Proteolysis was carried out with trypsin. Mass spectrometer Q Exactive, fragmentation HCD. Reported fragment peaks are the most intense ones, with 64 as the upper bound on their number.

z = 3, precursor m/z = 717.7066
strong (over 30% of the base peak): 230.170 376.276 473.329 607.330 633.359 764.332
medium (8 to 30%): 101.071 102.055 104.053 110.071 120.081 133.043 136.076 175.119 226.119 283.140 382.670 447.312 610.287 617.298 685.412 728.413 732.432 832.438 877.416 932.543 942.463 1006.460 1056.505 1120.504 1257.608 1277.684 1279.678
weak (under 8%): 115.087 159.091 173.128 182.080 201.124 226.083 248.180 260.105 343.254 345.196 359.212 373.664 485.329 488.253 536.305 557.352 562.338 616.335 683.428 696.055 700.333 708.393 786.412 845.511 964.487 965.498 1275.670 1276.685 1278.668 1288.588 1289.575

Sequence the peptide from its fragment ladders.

Precursor at m/z 717.7066 and 3+, hence neutral mass 2150.098 Da.

y series (read from the C-terminus; start 19.018, water plus a proton):
y1 376.276: +357.258 = K(+229.16)
y2 473.329: +97.053 = P
y3 633.359: +160.030 = C(+57.02)
y4 732.432: +99.073 = V
y5 845.511: +113.079 = L/I
y6 932.543: +87.032 = S
Interval from the last y ion to the full peptide (MH+): 1218.56 = residues left unassigned

b series | from N-terminus | start H+ (1.007):
b1 359.212: +358.205 = E with the terminal +229.16
b2 488.253: +129.041 = E
b3 617.298: +129.045 = E
b4 764.332: +147.034 = M(+15.99)
b5 877.416: +113.084 = L/I
b6 1006.460: +129.044 = E
b7 1120.504: +114.044 = N

Between the cleavages of b 1120.504 and y 932.543, by the precursor mass: 99.07 = V

With a calculated mass of 2150.100 Da, [+229.1629]-EEEM[+15.9949]LENVSLVC[+57.0215]PK[+229.1629] is the matched peptide. These steps cannot tell L from I.

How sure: confident, 99%
Fragment ions:
102.06	E immonium
104.05	M immonium
133.04	C(cam) immonium
173.13	SL-CO internal
201.12	SL internal
230.17	tag ion
260.11	VC[+57.0215] internal
359.21	b1
376.28	y1
473.33	y2
488.25	b2
616.34	y3-NH3
617.30	b3
633.36	y3
700.33	b4-CH4SO
732.43	y4
764.33	b4
832.44	y12^2
845.51	y5
877.42	b5
932.54	y6
942.46	b6-CH4SO
1006.46	b6
1056.51	b7-CH4SO
1120.50	b7
1288.59	b9-H2O
1289.58	b9-NH3